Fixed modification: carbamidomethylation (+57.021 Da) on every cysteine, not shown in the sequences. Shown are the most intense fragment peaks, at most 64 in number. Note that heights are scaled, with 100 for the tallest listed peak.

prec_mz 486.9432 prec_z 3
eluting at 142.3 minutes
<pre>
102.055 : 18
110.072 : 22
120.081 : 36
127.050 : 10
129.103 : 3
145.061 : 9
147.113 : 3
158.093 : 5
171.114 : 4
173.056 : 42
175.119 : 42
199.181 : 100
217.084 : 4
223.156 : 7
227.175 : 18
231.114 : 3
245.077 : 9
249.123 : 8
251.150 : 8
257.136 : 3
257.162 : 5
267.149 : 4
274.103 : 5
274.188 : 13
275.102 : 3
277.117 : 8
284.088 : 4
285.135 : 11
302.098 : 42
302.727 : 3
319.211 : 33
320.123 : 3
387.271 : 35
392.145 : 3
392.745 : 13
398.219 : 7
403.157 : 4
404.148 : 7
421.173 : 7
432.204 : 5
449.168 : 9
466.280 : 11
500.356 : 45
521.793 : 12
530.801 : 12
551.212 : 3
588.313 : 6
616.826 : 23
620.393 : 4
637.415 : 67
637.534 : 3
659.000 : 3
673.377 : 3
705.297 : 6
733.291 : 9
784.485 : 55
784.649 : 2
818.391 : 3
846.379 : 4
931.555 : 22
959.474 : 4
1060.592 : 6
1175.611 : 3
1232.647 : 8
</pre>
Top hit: IIGDEFFHILVR
Confidence: 0.99
Modifications: none
Chemical formula: C70H107N17O17
Calculated mass: 1457.8031 Da
Precursor error: +3.2 ppm
Intensity explained: 89%
Bond coverage: 10 of 11
Observed mass: 1457.808 Da
Order not shown by the fragments: none
Fragment matches:
175.119  y1
274.188  y2
387.271  y3
500.356  y4
637.415  y5
319.211  y5++
784.485  y6
392.745  y6++
931.555  y7
466.280  y7++
1060.592  y8
530.801  y8++
1175.611  y9
588.313  y9++
1232.647  y10
616.826  y10++
227.175  b2
158.093  y1-NH3
257.162  y2-NH3
620.393  y5-NH3
521.793  y8-H2O++
199.181  a2
145.061  internal GD-CO
171.114  internal IG
173.056  internal GD
217.084  internal DE-CO
223.156  internal HI-CO
245.077  internal DE
249.123  internal EF-CO
251.150  internal HI
277.117  internal EF
284.088  internal GDE-H2O
285.135  internal FH
302.098  internal GDE
392.145  internal DEF
398.219  internal FHI
432.204  internal FFH
449.168  internal GDEF
102.055  immonium E
110.072  immonium H
120.081  immonium F

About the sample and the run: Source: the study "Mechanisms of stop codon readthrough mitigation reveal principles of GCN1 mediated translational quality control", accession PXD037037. Species in the dataset: Caenorhabditis elegans and Homo sapiens. Cleavage enzyme: trypsin. The mass spectrometer used was Q Exactive HF, with HCD as the fragmentation method.